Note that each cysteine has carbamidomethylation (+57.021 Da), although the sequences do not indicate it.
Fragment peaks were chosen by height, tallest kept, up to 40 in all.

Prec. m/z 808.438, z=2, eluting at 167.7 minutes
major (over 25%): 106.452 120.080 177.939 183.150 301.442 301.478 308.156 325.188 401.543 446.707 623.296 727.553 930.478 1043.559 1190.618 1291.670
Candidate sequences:
- NPITFLDLNNLWR	0.90
Elemental formula: C75H114N20O20; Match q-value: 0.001; Observed mass: 1614.861 Da
Matched peaks: Imm-F 120.080 | b3-NH3 308.156 | b3 325.188 | y7 930.478 | y8 1043.559 | y9 1190.618 | y10 1291.670

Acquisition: The sample was sourced from Sus scrofa domesticus. Enzyme used for proteolysis: trypsin. The instrument was Q Exactive HF, and the fragmentation method was HCD.